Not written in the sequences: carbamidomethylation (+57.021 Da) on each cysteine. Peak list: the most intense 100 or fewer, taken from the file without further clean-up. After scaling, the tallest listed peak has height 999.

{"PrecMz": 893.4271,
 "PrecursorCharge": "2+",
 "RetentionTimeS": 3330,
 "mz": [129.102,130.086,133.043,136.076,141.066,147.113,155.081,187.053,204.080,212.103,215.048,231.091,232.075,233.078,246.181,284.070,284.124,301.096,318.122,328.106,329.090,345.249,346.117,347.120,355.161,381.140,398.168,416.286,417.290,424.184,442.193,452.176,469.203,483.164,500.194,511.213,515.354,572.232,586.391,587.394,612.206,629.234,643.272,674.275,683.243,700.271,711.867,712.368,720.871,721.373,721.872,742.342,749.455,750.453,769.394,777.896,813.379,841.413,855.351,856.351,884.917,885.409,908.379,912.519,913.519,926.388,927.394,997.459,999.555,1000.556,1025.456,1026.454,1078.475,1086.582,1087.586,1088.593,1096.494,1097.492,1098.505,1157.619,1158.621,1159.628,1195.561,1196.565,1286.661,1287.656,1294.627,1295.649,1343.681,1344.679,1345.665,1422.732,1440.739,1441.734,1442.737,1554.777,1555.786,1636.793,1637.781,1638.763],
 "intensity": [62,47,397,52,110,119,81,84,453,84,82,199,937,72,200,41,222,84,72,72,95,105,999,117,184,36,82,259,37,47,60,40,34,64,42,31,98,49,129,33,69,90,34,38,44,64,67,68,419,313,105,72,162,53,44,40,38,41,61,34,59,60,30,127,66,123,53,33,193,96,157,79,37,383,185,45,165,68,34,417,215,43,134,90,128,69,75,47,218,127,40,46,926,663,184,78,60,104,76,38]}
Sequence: CANPGEASSYYAVAVVK
Confidence: 0.99
Next best: none
Modified residues: only the fixed ones | Molecular formula: C78H120N20O26S | Calculated monoisotopic mass: 1784.8403 Da | Intensity explained: 81% | Bond coverage: 15 of 16 | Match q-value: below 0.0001 | Observed mass: 1784.840 Da | Order not shown by the fragments: C1-A2
Peaks accounted for: 129.102 y1-H2O, 130.086 y1-NH3, 133.043 a1, 136.076 imm. Y, 147.113 y1, 155.081 PG internal, 204.080 a2, 212.103 NP internal, 232.075 b2, 233.078 b2 iso1, 246.181 y2, 284.124 PGE internal, 318.122 a3, 328.106 b3-H2O, 329.090 b3-NH3, 345.249 y3, 346.117 b3, 347.120 b3 iso1, 355.161 PGEA internal, 398.168 YYA internal, 416.286 y4, 417.290 y4 iso1, 442.193 PGEAS internal, 483.164 b5-NH3, 500.194 b5, 515.354 y5, 586.391 y6, 587.394 y6 iso1, 612.206 b6-NH3, 629.234 b6, 683.243 b7-NH3, 700.271 b7, 711.867 y14-H2O++, 712.368 y14-H2O++ iso1, 720.871 y14++, 721.373 y14++ iso1, 721.872 y14++ iso2, 749.455 y7, 750.453 y7 iso1, 777.896 y15++, 884.917 p-NH3++, 912.519 y8, 913.519 y8 iso1, 999.555 y9, 1000.556 y9 iso1, 1086.582 y10, 1087.586 y10 iso1, 1088.593 y10 iso2, 1157.619 y11, 1158.621 y11 iso1, 1159.628 y11 iso2, 1286.661 y12, 1287.656 y12 iso1, 1343.681 y13, 1344.679 y13 iso1, 1422.732 y14-H2O, 1440.739 y14, 1441.734 y14 iso1, 1442.737 y14 iso2, 1554.777 y15, 1555.786 y15 iso1

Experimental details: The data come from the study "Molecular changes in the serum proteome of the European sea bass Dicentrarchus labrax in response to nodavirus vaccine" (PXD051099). Taxonomy: Dicentrarchus labrax. Experimental condition: material: blood serum. The peptides result from digestion with trypsin. Mass spectrometer used: Orbitrap Exploris 480.